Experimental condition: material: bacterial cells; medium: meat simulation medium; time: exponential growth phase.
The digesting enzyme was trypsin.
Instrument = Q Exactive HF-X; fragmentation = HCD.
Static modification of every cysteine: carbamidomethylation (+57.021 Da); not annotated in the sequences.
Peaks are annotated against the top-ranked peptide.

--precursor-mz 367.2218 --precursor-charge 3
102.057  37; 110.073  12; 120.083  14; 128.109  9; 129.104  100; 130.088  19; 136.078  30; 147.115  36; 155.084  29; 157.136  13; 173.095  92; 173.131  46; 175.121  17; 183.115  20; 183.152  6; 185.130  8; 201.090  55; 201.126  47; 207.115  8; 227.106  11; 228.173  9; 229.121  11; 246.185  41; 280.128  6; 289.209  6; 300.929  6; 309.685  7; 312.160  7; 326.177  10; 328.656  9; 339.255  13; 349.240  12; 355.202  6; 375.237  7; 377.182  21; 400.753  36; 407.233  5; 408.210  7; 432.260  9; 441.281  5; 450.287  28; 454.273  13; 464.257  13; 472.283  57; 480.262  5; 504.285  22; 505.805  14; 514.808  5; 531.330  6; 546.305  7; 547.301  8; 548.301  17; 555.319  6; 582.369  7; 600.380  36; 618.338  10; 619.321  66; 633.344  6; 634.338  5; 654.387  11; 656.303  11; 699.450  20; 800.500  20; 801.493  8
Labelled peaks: {"147.115": "y1", "246.185": "y2", "472.283": "y4", "600.380": "y5", "699.450": "y6", "800.500": "y7", "400.753": "y7²⁺", "450.287": "y8²⁺", "514.808": "y9²⁺", "201.090": "b2", "129.104": "y1-H2O", "130.088": "y1-NH3", "228.173": "y2-H2O", "454.273": "y4-H2O", "582.369": "y5-H2O", "441.281": "y8-H2O²⁺", "505.805": "y9-H2O²⁺", "173.095": "a2", "326.177": "int(PEV)", "355.202": "int(KPE)", "102.057": "immonium E"}
What it could be:
* AEVTVKPEVK (confidence 99%)
Modified residues: none | Share of listed intensity explained: 52% | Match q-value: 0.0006 | Protein match: Trigger factor (tig, A0AAW9JRS1)